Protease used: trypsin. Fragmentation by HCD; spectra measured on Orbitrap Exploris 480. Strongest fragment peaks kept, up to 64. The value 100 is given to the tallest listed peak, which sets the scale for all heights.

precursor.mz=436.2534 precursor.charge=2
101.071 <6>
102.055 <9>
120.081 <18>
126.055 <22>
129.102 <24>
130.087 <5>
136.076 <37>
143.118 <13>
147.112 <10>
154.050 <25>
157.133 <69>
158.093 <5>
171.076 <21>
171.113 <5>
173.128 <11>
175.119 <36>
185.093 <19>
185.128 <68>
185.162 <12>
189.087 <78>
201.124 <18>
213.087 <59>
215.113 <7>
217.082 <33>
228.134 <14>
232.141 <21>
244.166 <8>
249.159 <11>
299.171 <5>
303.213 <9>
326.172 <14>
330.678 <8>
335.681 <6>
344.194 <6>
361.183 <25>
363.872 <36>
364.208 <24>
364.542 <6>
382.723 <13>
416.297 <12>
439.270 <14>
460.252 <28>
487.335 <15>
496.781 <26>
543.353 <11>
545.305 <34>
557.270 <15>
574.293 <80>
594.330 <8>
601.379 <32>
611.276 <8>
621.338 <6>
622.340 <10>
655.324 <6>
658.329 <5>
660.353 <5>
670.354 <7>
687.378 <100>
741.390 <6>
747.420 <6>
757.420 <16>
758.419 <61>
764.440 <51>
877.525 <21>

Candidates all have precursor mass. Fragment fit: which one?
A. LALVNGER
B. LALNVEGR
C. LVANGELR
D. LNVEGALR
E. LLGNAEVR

Candidate B. Count of matched b and y ions: 7 for A, 9 for B, 2 for C, 4 for D and 2 for E.

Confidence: near certain
Peak annotations: 687.378 -> y6; 574.293 -> y5; 157.133 -> a2; 185.128 -> b2; 758.419 -> y7; 175.119 -> y1; 460.252 -> y4; 361.183 -> y3; 232.141 -> y2; 557.270 -> y5-NH3; 102.055 -> imm E; 215.113 -> y2-NH3; 670.354 -> y6-NH3; 741.390 -> y7-NH3; 344.194 -> y6(2+); 335.681 -> y6-NH3(2+); 158.093 -> y1-NH3; 299.171 -> internal-ALN